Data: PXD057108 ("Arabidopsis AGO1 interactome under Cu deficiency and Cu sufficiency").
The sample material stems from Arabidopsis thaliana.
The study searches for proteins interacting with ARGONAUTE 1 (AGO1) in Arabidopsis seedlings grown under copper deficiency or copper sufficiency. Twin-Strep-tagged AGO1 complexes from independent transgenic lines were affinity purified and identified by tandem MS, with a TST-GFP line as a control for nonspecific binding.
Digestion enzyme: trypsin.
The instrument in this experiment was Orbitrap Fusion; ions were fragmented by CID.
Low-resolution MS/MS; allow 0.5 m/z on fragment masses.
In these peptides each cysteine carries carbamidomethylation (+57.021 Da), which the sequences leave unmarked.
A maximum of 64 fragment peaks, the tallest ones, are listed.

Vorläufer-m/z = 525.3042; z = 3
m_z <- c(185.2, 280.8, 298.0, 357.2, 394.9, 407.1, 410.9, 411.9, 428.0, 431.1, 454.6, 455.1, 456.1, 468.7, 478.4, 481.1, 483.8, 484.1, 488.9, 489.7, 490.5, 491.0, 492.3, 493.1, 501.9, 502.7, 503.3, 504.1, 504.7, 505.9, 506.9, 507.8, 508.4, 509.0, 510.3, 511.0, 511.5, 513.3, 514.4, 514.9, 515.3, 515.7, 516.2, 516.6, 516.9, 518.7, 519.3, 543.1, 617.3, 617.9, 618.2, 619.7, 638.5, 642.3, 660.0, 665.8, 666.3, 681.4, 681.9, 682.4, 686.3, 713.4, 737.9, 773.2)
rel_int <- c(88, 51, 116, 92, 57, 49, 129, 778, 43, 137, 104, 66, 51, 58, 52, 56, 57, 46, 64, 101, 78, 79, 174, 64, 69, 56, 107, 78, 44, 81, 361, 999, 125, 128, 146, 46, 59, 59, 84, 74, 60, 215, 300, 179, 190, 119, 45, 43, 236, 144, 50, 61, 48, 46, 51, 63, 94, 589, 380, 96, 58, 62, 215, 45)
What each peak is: 513.3 y4; 642.3 y5; 713.4 y6; 478.4 y8(2+); 617.3 y10(2+); 411.9 y10(3+); 681.4 y11(2+); 737.9 y12(2+); 431.1 b7(2+); 666.3 b11(2+); 185.2 a2; 357.2 y3 or y6(2+)
Assignment: VLKYDIEAERLPK
Confidence: 99%
Lower-ranked matches: none in contention
Mass error: +2.0 ppm
Matched intensity: 29%
Cleavages seen: 8 of 12
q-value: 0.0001
Order not fixed by the main ion series: Y4-D5, I6-E7, R10-L11, P12-K13